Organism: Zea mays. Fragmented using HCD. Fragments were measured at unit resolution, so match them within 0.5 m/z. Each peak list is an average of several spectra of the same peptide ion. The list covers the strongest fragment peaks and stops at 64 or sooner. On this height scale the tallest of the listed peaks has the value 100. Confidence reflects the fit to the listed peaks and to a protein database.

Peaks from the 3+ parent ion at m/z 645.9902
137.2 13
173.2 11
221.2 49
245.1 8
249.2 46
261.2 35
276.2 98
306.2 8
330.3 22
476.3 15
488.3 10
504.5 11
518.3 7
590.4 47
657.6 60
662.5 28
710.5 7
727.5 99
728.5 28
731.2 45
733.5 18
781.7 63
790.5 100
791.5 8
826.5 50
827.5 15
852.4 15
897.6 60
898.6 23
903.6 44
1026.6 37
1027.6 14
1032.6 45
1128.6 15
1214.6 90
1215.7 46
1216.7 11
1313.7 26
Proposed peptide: GFAVTFVSTEAVHDQTAR - 99%
Mods: none
Chemical formula: C85H130N24O28
Backbone bonds with an ion: 10 of 17
Order not shown by the fragments: G1-A3, S8-T9, D14-R18
Fragment ions: y6 (727.5), b3 (276.2), y11 (1214.6), y14(2+) (781.7), y8 (897.6), y12(2+) (657.6), y7 (826.5), y5 (590.4), y11 13C (1215.7), y13(2+) (731.2), y9 (1026.6), y6 13C (728.5), y12 (1313.7), y8 13C (898.6), y3-17 (330.3), y7 13C (827.5), b5 (476.3), y9 13C (1027.6), y6-17 (710.5)